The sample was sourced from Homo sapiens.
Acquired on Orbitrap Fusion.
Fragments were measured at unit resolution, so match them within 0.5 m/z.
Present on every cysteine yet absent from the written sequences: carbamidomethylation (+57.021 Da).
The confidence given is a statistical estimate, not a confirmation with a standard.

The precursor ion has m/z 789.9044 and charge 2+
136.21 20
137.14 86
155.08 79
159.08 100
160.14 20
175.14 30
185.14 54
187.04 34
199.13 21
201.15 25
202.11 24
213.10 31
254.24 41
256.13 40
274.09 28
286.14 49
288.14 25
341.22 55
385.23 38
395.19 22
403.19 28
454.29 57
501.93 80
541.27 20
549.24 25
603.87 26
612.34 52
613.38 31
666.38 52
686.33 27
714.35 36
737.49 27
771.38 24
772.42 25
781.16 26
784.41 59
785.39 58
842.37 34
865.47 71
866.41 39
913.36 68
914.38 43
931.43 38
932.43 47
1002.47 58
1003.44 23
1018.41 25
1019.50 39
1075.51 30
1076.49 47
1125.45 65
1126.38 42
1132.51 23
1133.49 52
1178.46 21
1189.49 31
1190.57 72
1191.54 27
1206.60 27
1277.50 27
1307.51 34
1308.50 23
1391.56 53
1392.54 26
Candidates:
1) GSEVGFHGAAPDISVK[+8.0142]	near certain
Modified residues: a heavy SILAC label on K16; Molecular formula: C63[13C]6H107N17[15N]2O23; Intensity explained: 47%; Protein match: Neuroblast differentiation-associated protein AHNAK (AHNAK, Q09666); Residues: 5529-5544; Organism: Homo sapiens; Neutral mass: 1577.794 Da; Order not shown by the fragments: G1-E3, G5-F6, P11-D12
Fragment annotation:
137.14  y1-H2O
501.93  y10++
155.08  y1
865.47  y9
913.36  b10
1125.45  b12
1002.47  y10
454.29  y4
341.22  y3
666.38  y6
914.38  b10 13C
1126.38  b12 13C
254.24  y2
256.13  b3-H2O
866.41  y9 13C
714.35  b7
842.37  b9
274.09  b3
1206.60  y12
686.33  a7
737.49  y7
603.87  y12++
781.16  p-H2O++
549.24  a6
771.38  b8
1132.51  y11-NH3
1003.44  y10 13C